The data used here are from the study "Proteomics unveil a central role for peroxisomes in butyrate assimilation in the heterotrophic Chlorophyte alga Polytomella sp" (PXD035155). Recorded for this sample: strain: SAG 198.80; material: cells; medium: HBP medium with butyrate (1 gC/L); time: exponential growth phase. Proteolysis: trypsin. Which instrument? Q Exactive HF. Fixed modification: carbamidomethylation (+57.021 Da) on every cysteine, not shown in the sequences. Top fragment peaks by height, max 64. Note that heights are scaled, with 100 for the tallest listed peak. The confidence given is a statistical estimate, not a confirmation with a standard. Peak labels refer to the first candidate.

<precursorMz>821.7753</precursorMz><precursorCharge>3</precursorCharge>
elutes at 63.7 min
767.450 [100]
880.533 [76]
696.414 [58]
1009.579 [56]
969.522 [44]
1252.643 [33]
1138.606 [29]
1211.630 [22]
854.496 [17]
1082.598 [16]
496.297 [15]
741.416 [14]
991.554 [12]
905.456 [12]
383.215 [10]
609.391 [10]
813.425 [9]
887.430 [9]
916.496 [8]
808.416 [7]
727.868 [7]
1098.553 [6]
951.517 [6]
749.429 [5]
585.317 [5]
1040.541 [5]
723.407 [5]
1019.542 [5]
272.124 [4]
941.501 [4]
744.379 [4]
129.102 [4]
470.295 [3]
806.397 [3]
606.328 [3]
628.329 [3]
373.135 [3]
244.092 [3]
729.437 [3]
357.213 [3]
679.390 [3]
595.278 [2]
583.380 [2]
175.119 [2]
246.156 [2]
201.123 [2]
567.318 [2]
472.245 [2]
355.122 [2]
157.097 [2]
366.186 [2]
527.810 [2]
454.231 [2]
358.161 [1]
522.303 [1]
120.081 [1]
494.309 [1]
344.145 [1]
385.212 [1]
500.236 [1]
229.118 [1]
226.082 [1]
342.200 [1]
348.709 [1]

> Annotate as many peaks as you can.
175.119 [y1 +R]; 246.156 [y2 +A]; 383.215 [y3 +H]; 496.297 [y4 +L]; 609.391 [y5 +L]; 696.414 [y6 +S]; 348.709 [y6^2]; 767.450 [y7 +A]; 880.533 [y8 +L]; 1009.579 [y9 +E]; 1138.606 [y10 +E]; 1252.643 [y11 +N]; 157.097 [b2 +GV]; 272.124 [b3 +D]; 385.212 [b4 +L]; 500.236 [b5 +D]; 628.329 [b6 +K]; 741.416 [b7 +L]; 854.496 [b8 +L]; 969.522 [b9 +D]; 1082.598 [b10 +L]; 1211.630 [b11 +E]; 606.328 [b11^2]; 727.868 [b13^2 +NE]; 366.186 [y3-NH3]; 679.390 [y6-NH3]; 749.429 [y7-H2O]; 991.554 [y9-H2O]; 723.407 [b7-H2O]; 951.517 [b9-H2O]; 129.102 [a2]; 357.213 [a4]; 201.123 [internal SL]; 226.082 [internal EN-H2O]; 229.118 [internal DL]; 244.092 [internal EN]; 342.200 [internal LLD]; 344.145 [internal DLD]; 355.122 [internal ENE-H2O]; 358.161 [internal DLE]; 373.135 [internal ENE]; 470.295 [internal LDKL]

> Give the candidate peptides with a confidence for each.
GVDLDKLLDLENEELASLLHAR
How sure: 0.99

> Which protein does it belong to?
40S ribosomal protein S15 (PPAR00522_LOCUS2500, A0A7S0UPX5, Polytomella parva), residues 30 to 51.